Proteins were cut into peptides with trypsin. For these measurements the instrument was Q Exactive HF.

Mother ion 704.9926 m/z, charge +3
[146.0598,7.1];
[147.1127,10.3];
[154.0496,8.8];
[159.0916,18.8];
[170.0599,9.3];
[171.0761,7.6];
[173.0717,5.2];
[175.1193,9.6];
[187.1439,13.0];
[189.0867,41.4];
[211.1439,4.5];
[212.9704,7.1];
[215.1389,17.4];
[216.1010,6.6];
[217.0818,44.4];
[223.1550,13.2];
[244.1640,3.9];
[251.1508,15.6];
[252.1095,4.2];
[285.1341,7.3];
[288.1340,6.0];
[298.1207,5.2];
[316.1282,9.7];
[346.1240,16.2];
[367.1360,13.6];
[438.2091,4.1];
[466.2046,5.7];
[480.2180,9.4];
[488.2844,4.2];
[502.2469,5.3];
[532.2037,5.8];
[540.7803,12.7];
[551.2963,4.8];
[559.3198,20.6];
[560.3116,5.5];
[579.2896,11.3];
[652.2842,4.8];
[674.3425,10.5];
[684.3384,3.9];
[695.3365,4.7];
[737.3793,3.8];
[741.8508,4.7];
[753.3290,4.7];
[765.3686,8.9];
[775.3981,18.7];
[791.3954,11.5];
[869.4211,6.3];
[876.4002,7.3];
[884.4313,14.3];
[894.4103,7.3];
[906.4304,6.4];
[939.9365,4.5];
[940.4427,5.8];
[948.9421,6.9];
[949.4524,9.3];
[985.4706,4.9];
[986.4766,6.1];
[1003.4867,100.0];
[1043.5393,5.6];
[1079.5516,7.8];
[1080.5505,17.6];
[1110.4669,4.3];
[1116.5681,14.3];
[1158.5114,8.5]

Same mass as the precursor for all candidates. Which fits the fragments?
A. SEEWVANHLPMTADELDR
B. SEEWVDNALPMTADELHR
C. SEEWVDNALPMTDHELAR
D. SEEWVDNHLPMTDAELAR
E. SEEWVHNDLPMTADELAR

D, namely SEEWVDNHLPMTDAELAR.

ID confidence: very strong, 99%
Marked peaks:
- 159.0916: immonium W
- 175.1193: y1
- 189.0867: a2
- 211.1439: int LP
- 217.0818: b2
- 223.1550: int HL-CO
- 251.1508: int HL
- 252.1095: int NH
- 288.1340: int EW-CO
- 298.1207: int EW-H2O
- 316.1282: int EW
- 346.1240: b3
- 367.1360: int DNH
- 466.2046: int VDNH
- 480.2180: int DNHL
- 488.2844: y4
- 502.2469: y9^2+
- 532.2037: b4
- 559.3198: y5
- 674.3425: y6
- 684.3384: y12^2+
- 741.8508: y13^2+
- 775.3981: y7
- 791.3954: y14^2+
- 884.4313: y15^2+
- 906.4304: y8
- 939.9365: y16-H2O^2+
- 940.4427: y16-NH3^2+
- 948.9421: y16^2+
- 985.4706: y9-H2O
- 986.4766: y9-NH3
- 1003.4867: y9
- 1110.4669: b9
- 1116.5681: y10